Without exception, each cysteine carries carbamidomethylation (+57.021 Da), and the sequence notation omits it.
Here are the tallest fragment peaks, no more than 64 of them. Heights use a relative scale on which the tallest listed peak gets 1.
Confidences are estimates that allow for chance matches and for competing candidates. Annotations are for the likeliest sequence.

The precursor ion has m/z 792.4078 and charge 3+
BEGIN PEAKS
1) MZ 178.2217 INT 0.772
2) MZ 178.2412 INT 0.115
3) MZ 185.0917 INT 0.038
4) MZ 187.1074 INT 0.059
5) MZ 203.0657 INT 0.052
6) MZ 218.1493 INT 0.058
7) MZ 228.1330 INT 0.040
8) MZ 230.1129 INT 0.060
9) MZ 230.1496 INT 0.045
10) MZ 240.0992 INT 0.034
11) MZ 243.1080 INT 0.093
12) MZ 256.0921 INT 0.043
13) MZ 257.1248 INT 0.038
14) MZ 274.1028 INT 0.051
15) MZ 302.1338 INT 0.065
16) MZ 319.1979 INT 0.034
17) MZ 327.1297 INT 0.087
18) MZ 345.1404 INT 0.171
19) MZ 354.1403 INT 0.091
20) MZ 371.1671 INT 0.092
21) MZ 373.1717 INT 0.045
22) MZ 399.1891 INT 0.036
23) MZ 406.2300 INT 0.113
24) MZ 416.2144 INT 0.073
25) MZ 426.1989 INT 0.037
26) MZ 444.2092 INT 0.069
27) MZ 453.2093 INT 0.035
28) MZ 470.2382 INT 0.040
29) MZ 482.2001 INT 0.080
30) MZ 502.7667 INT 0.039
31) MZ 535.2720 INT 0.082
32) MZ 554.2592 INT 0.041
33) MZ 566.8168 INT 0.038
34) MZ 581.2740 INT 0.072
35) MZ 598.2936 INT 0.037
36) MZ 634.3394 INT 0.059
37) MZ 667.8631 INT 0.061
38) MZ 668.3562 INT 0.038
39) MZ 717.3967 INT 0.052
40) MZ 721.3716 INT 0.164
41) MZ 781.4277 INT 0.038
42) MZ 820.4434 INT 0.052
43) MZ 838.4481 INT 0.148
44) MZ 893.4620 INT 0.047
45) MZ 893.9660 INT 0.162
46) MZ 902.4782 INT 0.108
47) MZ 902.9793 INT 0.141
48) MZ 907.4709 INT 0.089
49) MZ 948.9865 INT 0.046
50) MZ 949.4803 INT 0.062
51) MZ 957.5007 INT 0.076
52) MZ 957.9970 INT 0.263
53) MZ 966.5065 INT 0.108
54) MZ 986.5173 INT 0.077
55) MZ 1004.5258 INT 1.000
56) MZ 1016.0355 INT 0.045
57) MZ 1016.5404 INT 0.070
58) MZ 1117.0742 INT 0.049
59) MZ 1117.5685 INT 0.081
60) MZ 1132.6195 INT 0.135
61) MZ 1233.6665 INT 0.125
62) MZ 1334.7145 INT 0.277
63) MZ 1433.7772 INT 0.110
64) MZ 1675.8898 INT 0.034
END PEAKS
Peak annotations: y2 +AK 218.1493, y3 +T 319.1979, y4 +S 406.2300, y5 +E 535.2720, y6 +V 634.3394, y7 +S 721.3716, y8 +V 820.4434, y9 +S 907.4709, y10 +P 1004.5258, y10^2 502.7667, y11 +K 1132.6195, y11^2 566.8168, y12 +T 1233.6665, y13 +T 1334.7145, y13^2 667.8631, y14 +V 1433.7772, y14^2 717.3967, y15^2 +Q 781.4277, y16 +N 1675.8898, y16^2 838.4481, y17^2 +Q 902.4782, y18^2 +Q 966.5065, y19^2 +V 1016.0355, y21^2 +SD 1117.0742, b3 +AAS 230.1129, b4 +D 345.1404, b5 +V 444.2092, y10-H2O 986.5173, y17-H2O^2 893.4620, y17-NH3^2 893.9660, y18-H2O^2 957.5007, y18-NH3^2 957.9970, b4-H2O 327.1297, b5-H2O 426.1989, b6-H2O 554.2592, a5 416.2144, int PS 185.0917, int SV 187.1074, int SD 203.0657, int VQ 228.1330, int TK 230.1496, int QN 243.1080, int ASD-H2O 256.0921, int QQ 257.1248, int ASD 274.1028, int SDV 302.1338, int QQN 371.1671, int ASDV 373.1717, int VQQN 470.2382, y17^2+i 902.9793, y19^2+i 1016.5404, y21^2+i 1117.5685
Putative peptide: AASDVQQNQVTTKPSVSVESTAK - confident
PTMs: none
Chemical formula: C98H167N29O39
Mass error: +1.7 ppm
Backbone bonds with an ion: 20 of 22
Precursor neutral mass: 2374.202 Da
Order not shown by the fragments: A22-K23

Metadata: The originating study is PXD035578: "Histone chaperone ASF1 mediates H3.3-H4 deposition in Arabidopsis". The sample was obtained from Arabidopsis thaliana. Recorded for this sample: strain: Col-0; method: IP-MS, 140 min gradient, Orbitrap. Cleaved with trypsin. These are HCD spectra.